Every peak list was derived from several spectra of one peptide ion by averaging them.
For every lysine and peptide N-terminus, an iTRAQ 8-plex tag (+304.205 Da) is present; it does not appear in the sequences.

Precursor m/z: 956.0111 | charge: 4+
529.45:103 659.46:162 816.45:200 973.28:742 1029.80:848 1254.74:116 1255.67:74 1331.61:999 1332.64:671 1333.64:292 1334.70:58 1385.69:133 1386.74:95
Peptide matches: {"FYLAQNNVMFEGILLKPSMVTPGAEATDR": "low, 60%"}
Fragment annotation:
529.45 103 ?
659.46 162 ?
816.45 200 y8
973.28 742 b14^2
1029.80 848 b15^2
1254.74 116 b8
1255.67 74 b8+i
1331.61 999 y13
1332.64 671 y13+i
1333.64 292 ?
1334.70 58 ?
1385.69 133 b9
1386.74 95 b9+i

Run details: The sample is from Arabidopsis thaliana. Fragmentation method: CID. Fragment masses are of low resolution, good to about 0.5 m/z.